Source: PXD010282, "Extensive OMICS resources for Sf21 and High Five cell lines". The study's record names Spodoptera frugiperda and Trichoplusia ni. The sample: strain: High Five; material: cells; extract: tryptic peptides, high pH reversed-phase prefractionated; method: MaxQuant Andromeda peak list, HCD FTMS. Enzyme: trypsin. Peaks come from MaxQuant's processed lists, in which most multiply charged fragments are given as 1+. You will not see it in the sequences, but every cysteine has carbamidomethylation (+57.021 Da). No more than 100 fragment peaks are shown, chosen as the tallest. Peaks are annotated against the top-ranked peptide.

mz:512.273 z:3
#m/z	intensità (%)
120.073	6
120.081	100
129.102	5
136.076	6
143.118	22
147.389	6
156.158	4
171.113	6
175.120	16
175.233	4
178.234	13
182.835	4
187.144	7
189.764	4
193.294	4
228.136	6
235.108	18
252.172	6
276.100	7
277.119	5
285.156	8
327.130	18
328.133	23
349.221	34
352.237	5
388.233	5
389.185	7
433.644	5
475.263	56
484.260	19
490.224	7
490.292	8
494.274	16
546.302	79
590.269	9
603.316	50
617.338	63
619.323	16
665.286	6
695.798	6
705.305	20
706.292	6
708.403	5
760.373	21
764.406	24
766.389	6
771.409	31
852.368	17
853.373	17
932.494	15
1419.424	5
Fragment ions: y1 175.120, y3 388.233, y4 475.263, y5 546.302, y6 617.338, y7 764.406, y9 932.494, b5 603.316, b7 771.409, a2 187.144, int M(ox)Q 276.100, int LM(ox)Q 389.185, imm(F) 120.081
Sequence: TLM(ox)QLPAFAASVNR (prob. 99%)
Chemical formula: C67H111N19O20S | Theoretical neutral mass: 1533.7973 Da | Explained intensity: 54% | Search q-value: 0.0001 | Source protein: Fatty acid synthase (LOC113498344, A0A7E5W0P0) | Protein's organism: Trichoplusia ni | Residues the ladder does not order: T1-L5, P6-A7, V12-N13